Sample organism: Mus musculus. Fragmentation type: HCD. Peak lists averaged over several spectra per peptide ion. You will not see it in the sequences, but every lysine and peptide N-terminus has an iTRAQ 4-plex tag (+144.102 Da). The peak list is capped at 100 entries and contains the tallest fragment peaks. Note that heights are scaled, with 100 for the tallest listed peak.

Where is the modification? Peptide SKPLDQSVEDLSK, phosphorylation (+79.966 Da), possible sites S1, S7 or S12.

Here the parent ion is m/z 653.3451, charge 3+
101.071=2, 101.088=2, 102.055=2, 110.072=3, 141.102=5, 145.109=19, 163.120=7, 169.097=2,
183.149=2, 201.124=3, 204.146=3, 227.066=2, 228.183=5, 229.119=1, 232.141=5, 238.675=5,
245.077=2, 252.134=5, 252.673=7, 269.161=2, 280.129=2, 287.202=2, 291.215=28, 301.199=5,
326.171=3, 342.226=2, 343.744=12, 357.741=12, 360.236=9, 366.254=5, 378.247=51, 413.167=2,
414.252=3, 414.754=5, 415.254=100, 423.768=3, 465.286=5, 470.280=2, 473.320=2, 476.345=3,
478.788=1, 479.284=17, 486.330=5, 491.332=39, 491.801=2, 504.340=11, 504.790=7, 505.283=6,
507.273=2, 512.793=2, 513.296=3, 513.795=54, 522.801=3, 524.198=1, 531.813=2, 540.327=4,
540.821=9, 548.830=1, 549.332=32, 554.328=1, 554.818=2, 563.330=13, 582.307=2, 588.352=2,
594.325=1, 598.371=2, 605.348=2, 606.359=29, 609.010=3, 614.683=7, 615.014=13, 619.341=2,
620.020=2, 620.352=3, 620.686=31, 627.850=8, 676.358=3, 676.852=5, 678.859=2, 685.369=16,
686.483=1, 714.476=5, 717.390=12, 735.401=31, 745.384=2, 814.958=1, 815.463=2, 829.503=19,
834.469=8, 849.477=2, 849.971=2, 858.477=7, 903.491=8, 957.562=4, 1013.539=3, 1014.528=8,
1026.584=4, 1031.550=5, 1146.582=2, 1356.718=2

Compatible with y2 at 378.247, y3 at 491.332 and y5 at 735.401: S7. Not compatible: S12. The fragment evidence, b5^2 at 415.254, b6^2 at 479.284 and b5 at 829.503, agrees with S7 but not with S1. The site is S7, that is, SKPLDQS(+79.97)VEDLSK.

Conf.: 0.99
Ion assignments: 291.215 (y1), 378.247 (y2), 491.332 (y3), 606.359 (y4), 735.401 (y5), 834.469 (y6), 232.141 (b1), 504.340 (b2), 252.673 (b2^2), 301.199 (b3^2), 714.476 (b4), 357.741 (b4^2), 829.503 (b5), 415.254 (b5^2), 957.562 (b6), 479.284 (b6^2), 360.236 (y2-18), 473.320 (y3-18), 588.352 (y4-18), 717.390 (y5-18), 903.491 (y7-98), 1031.550 (y8-98), 1146.582 (y9-98), 1356.718 (y11-98), 678.859 (y11-98^2), 814.958 (y12-98^2), 486.330 (b2-18), 470.280 (b6-18^2), 1026.584 (b7-98), 513.795 (b7-98^2), 563.330 (b8-98^2), 627.850 (b9-98^2), 685.369 (b10-98^2), 204.146 (a1), 476.345 (a2), 686.483 (a4), 620.686 (parent-98^3), 201.124 (internal LS), 227.066 (internal ED-18), 229.119 (internal LD), 245.077 (internal ED), 326.171 (internal PLD), 598.371 (internal KPLD), 101.071 (immonium Q), 102.055 (immonium E), 145.109 (intact tag), 815.463 (y12-98^2 13C)